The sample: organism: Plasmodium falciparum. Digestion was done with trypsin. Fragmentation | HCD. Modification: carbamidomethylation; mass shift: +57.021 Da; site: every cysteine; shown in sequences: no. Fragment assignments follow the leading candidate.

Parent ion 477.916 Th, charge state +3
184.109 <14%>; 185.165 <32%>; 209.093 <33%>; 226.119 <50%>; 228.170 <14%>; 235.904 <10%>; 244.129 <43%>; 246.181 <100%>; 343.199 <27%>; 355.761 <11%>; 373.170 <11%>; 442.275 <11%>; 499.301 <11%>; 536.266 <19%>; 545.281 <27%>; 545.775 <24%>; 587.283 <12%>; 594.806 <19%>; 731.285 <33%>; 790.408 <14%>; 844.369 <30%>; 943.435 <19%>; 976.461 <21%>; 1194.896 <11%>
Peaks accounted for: 246.18 (y2) | 226.12 (b2-H2O) | 244.13 (b2) | 343.20 (b3) | 545.28 (y10²⁺) | 976.46 (y9) | 594.81 (y11²⁺) | 536.27 (b10²⁺) | 790.41 (y7) | 228.17 (y2-H2O) | 373.17 (int. DKE)
Hits:
  DKVLGEGDKEDVK, 99%
Molecular formula: C60H102N16O24; Calculated monoisotopic mass: 1430.7253 Da; Share of listed intensity explained: 58%; Backbone bonds with an ion: 6 of 12; Order not fixed by the main ion series: D1-K2, G5-E6, G7-E10, V12-K13